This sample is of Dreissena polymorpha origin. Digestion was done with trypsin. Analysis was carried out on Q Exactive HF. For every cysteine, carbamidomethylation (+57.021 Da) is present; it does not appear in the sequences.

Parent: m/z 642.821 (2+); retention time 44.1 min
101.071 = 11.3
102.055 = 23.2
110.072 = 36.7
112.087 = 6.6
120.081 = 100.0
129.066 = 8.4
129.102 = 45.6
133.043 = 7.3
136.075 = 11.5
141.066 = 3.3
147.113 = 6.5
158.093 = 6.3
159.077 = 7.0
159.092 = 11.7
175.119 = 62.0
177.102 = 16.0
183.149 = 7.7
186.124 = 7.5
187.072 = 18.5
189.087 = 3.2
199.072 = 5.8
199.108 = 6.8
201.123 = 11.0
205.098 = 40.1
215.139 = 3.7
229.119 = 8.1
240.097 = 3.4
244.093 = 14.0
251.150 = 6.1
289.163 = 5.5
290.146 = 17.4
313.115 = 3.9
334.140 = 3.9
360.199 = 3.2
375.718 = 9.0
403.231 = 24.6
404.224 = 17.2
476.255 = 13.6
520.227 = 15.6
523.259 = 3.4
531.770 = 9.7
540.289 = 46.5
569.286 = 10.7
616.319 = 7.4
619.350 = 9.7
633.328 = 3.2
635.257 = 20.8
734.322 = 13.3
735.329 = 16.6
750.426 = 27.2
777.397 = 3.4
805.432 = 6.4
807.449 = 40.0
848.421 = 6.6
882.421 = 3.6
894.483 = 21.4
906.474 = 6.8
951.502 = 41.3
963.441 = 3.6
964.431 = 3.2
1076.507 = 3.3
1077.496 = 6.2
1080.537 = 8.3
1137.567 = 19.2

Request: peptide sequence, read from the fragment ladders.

Taking the precursor at m/z 642.821 with its charge of 2+, we get a neutral mass of 1283.627 Da.

Take water plus a proton (19.018) as the start and read the y series from the C-terminus:
y1 175.119: +156.101 = R
y2 290.146: +115.027 = D
y3 403.231: +113.085 = L/I
y4 540.289: +137.058 = H
y6 750.426: +210.137 = a mass that would fit L/I + P
y7 807.449: +57.023 = G
y8 894.483: +87.034 = S
y9 951.502: +57.019 = G
y10 1080.537: +129.035 = E
y11 1137.567: +57.030 = G
From the last y ion to the intact peptide (MH+): 147.07 = F

In the b series, reading runs from the N-terminus and begins at a proton (1.007):
b2 205.098: +204.091 = a mass that would fit F + G
b3 334.140: +129.042 = E

Partial sequence: FGEGSG[210.137 Da]HLDR. Leu and Ile weigh the same, so both are written L.

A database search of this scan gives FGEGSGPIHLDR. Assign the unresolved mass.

210.137: PI, 210.137 by calculation
The peptide's calculated mass is 1283.626 Da.

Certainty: 99%
Fragment assignments:
102.055: E immonium
110.072: H immonium
112.087: R-NH3 immonium
120.081: F immonium
158.093: y1-NH3
159.077: GE-CO internal
175.119: y1
177.102: a2
187.072: GE internal
201.123: LD-CO internal
205.098: b2
229.119: LD internal
244.093: GEG internal
251.150: IH internal
290.146: y2
334.140: b3
375.718: y6^2+
403.231: y3
404.224: y7^2+
476.255: y9^2+
523.259: y4-NH3
531.770: y10-H2O^2+
540.289: y4
569.286: y11^2+
750.426: y6
807.449: y7
894.483: y8
951.502: y9
1080.537: y10
1137.567: y11